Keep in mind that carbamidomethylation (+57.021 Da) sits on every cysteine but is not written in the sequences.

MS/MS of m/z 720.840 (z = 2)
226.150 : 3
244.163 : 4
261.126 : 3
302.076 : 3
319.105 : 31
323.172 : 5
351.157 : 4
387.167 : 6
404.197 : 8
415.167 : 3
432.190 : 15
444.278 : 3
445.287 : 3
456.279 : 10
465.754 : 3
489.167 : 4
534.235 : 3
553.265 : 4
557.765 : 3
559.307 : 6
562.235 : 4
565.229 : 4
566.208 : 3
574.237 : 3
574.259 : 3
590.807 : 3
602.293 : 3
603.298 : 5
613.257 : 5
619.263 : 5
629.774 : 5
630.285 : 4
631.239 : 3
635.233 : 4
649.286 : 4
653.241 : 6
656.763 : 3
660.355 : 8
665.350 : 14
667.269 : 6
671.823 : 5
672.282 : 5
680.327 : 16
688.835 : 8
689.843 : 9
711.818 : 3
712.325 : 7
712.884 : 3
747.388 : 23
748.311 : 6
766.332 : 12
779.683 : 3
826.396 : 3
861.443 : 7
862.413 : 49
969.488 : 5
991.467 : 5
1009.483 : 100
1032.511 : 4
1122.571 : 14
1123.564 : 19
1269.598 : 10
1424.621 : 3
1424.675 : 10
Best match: GNM[+15.9949]IFDSTDSLPK
Assignment confidence: 0.99
Lower-ranked matches: none found
Modifications: oxidation on M3
Chemical formula: C61H97N15O23S
Calculated monoisotopic mass: 1439.6602 Da
Neutral mass: 1439.665 Da
Residues the ladder does not order: G1-N2, S10-L11, P12-K13
Assignments: 1009.483 (y9) | 862.413 (y8) | 319.105 (b3) | 747.388 (y7) | 1123.564 (y10 isotope) | 432.190 (b4) | 1122.571 (y10) | 1269.598 (y11) | 688.835 (p-64(2+)) | 660.355 (y6) | 404.197 (a4) | 712.325 (p-17(2+)) | 559.307 (y5) | 991.467 (y9-18) | 244.163 (y2) | 630.285 (b6-64) | 562.235 (b5-17) | 553.265 (y10-17(2+)) | 302.076 (b3-17) | 444.278 (y4) | 261.126 (int(M[+15.9949]I)) | 415.167 (b4-17)

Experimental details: The digest was prepared with trypsin. The instrument was timsTOF Pro.